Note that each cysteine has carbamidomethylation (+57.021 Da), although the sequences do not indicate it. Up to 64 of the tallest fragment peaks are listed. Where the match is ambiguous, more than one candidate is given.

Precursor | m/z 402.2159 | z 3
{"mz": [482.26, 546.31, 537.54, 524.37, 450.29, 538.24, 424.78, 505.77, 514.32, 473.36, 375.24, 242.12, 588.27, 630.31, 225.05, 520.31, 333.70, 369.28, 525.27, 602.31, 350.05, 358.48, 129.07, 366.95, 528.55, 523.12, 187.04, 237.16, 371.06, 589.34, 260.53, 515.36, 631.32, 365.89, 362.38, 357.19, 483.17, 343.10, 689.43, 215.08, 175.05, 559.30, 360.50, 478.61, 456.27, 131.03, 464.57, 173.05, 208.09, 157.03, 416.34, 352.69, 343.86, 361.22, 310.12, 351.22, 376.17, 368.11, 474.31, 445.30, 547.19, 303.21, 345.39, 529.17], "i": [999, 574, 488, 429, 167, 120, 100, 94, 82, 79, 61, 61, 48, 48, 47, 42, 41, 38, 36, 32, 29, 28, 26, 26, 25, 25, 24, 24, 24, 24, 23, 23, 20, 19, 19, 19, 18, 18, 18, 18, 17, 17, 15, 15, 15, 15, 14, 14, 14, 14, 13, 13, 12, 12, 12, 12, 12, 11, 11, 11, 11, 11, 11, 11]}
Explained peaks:
mz,ion
129.07,y(1)-H2O+
237.16,y(4)++
242.12,b(2)+
375.24,y(6)++
424.78,y(7)++
482.26,y(8)++
537.54,y(9)-H2O++
546.31,y(9)++
602.31,y(5)+
Candidate: IQDVM[+15.9949]EGLRK
Match confidence: 0.99
Not ruled out: -
Formula: C50H89N15O17S | Calculated monoisotopic mass: 1203.6282 Da | Intensity explained: 54% | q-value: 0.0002 | Order not shown by the fragments: G7-K10

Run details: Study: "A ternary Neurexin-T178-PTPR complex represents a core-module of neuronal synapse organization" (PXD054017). The study covers Mus musculus and Rattus norvegicus. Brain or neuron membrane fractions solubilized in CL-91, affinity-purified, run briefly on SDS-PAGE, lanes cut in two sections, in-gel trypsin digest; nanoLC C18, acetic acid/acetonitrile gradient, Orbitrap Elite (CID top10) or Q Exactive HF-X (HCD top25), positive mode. Peptides were generated by digestion with trypsin. Peptide fragmentation: CID. Fragment tolerance: 0.5 m/z.